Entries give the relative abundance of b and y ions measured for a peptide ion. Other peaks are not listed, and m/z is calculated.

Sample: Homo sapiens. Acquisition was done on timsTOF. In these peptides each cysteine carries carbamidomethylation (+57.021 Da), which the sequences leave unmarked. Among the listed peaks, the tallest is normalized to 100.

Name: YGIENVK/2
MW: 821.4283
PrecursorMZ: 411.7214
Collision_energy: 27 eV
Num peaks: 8
221.092 14 b2
334.176 16 b3
360.224 10 y3
489.267 15 y4
577.262 19 b5
602.351 51 y5
659.372 100 y6
676.330 9 b6

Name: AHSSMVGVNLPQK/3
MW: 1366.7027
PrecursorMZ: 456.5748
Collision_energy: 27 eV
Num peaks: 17
209.103 38 b2
275.171 12 y2
296.135 31 b3
372.224 63 y3
383.167 25 b4
442.208 28 b9^2
485.308 12 y4
514.208 26 b5
599.351 100 y5
611.306 23 b12^2
613.276 24 b6
670.298 52 b7
698.420 35 y6
755.441 34 y7
769.366 24 b8
854.509 21 y8
883.409 37 b9

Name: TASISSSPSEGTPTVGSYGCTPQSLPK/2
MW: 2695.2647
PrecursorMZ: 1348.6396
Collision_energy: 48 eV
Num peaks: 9
244.166 35 y2
444.282 64 y4
634.304 52 b7
669.393 100 y6
731.357 43 b8
947.432 32 b10
1004.453 55 b11
1294.610 39 y12
1591.778 24 y15

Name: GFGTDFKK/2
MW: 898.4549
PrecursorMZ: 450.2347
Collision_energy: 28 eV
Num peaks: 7
275.208 8 y2
422.276 6 y3
537.303 11 y4
625.262 7 b6
638.351 5 y5
695.372 100 y6
753.357 6 b7

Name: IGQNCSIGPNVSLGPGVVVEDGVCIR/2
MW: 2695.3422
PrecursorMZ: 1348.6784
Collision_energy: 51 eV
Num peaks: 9
604.324 64 y5
719.350 83 y6
830.383 39 b8
848.393 80 y7
1041.478 60 b10
1046.530 56 y9
1140.547 99 b11
1340.663 100 b13
1356.694 36 y13

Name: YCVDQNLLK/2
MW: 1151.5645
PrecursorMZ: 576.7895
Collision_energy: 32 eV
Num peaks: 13
260.197 46 y2
324.101 33 b2
373.281 12 y3
423.170 23 b3
487.324 42 y4
538.197 8 b4
615.382 20 y5
666.255 22 b5
730.409 62 y6
780.298 43 b6
829.478 100 y7
893.382 18 b7
989.508 36 y8

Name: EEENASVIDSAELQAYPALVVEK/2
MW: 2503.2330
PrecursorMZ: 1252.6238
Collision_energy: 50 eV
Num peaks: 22
276.155 73 y2
375.224 86 y3
388.135 67 b3
474.292 43 y4
573.215 45 b5
587.376 29 y5
658.413 69 y6
660.247 27 b6
755.466 53 y7
759.316 45 b7
872.400 47 b8
918.529 35 y8
987.427 48 b9
989.567 52 y9
1117.625 38 y10
1145.496 65 b11
1230.709 54 y11
1359.752 58 y12
1387.622 100 b13
1515.681 21 b14
1586.718 53 b15
1632.848 27 y15

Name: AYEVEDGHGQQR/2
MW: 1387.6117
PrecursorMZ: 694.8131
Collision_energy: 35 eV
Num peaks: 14
235.108 58 b2
364.150 26 b3
431.236 48 y3
463.219 44 b4
488.258 61 y4
592.261 25 b5
682.338 100 y6
764.310 31 b7
797.365 44 y7
926.407 59 y8
1025.476 22 y9
1086.449 37 b10
1154.518 21 y10
1214.507 24 b11

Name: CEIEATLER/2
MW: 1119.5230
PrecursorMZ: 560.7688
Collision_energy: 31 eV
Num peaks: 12
290.081 83 b2
403.165 25 b3
417.246 18 y3
518.293 21 y4
532.207 20 b4
589.330 44 y5
603.244 14 b5
704.292 33 b6
718.373 100 y6
831.457 35 y7
946.419 26 b8
960.500 15 y8

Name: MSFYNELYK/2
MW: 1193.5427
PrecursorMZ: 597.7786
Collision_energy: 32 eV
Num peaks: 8
310.176 30 y2
366.148 48 b3
423.260 33 y3
552.303 25 y4
666.346 51 y5
829.409 100 y6
976.477 21 y7
1063.510 70 y8

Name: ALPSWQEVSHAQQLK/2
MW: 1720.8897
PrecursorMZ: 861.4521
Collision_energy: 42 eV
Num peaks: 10
282.181 63 b3
516.314 72 y4
587.351 92 y5
683.351 55 b6
724.410 60 y6
811.442 43 y7
998.494 31 b9
1039.553 38 y9
1167.612 100 y10
1334.649 79 b12

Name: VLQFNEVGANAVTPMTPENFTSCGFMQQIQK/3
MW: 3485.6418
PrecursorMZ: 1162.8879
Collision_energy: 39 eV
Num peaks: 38
275.171 27 y2
341.218 21 b3
388.255 31 y3
488.287 33 b4
516.314 31 y4
602.330 23 b5
644.373 23 y5
664.310 33 y11^2
731.372 18 b6
737.844 36 y12^2
775.413 16 y6
794.866 31 y13^2
830.441 42 b7
887.462 16 b8
907.914 37 y15^2
922.482 19 y7
958.438 10 y16^2
958.499 23 b9
979.503 11 y8
1023.958 32 y17^2
1072.484 100 y18^2
1072.542 16 b10
1123.008 44 y19^2
1139.534 19 y9
1143.579 11 b11
1172.542 26 y20^2
1208.061 25 y21^2
1226.566 18 y10
1242.648 27 b12
1265.082 30 y22^2
1327.613 14 y11
1329.111 33 y24^2
1343.695 18 b13
1378.646 11 y25^2
1443.167 13 y26^2
1474.682 14 y12
1571.789 21 b15
1573.723 21 y28^2

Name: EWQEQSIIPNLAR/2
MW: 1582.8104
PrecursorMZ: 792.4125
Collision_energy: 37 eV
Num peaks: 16
246.156 17 y2
316.129 56 b2
359.240 30 y3
444.188 18 b3
473.283 83 y4
570.336 64 y5
573.230 54 b4
683.420 70 y6
701.289 70 b5
788.321 57 b6
796.504 18 y7
883.536 100 y8
901.405 22 b7
1011.595 23 y9
1014.489 16 b8
1140.637 29 y10